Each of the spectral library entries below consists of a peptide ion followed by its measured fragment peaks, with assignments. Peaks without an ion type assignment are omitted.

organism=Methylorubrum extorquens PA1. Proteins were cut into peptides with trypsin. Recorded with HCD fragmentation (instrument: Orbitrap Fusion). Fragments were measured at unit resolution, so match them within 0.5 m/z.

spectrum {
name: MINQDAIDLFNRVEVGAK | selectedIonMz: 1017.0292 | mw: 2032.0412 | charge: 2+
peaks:
1008.44/100 (precursor-H2O 2+)
895.46/95 (y16 2+)
275.24/36 (y3)
487.16/27 (b4)
217.09/26 (a2)
838.28/22 (y15 2+)
872.75/20 (y8)
374.34/17 (y4)
602.37/15 (b5 or y6)
1019.74/14 (y9)
}
Match probability: 99%

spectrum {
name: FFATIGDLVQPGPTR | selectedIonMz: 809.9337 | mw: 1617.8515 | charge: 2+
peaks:
527.45/100 (y5)
1039.81/51 (y10)
267.11/46 (a2)
295.25/37 (b2)
655.62/30 (y6)
754.59/19 (y7)
982.65/15 (y9)
449.25/14 (b4-H2O)
366.51/13 (b3)
637.51/13 (b6)
430.29/12 (y4)
1253.78/11 (y12)
528.31/11 (y5 M+1)
867.77/10 (y8)
434.39/9 (y8 2+)
620.47/9 (b6-NH3)
1022.67/9 (y10-NH3)
1040.68/8 (y10 M+1)
}
Match probability: 99%

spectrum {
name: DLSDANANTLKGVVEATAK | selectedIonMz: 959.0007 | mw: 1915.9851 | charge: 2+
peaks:
950.41/100 (precursor-H2O 2+)
744.17/62 (y15 2+)
901.66/37 (y18 2+)
845.11/31 (y17 2+)
774.57/31 (y8)
618.54/27 (y6)
319.20/21 (y3)
708.64/20 (y14 2+)
1015.68/19 (y10 or b10)
390.32/18 (y4)
687.50/18 (b7)
1230.80/18 (y12)
218.11/17 (y2)
129.15/17 (y1-H2O)
616.43/16 (b6)
1116.82/16 (y11)
1301.91/15 (y13)
801.72/15 (y16 2+ or b8)
502.24/14 (b5)
201.22/14 (a2 or y2-NH3)
1399.09/14 (b14 or y14-NH3)
670.42/13 (b7-NH3)
519.40/12 (y5)
651.41/12 (y13 2+)
1416.00/12 (y14)
885.40/12 (b9-NH3)
229.22/10 (b2)
}
Match probability: 99%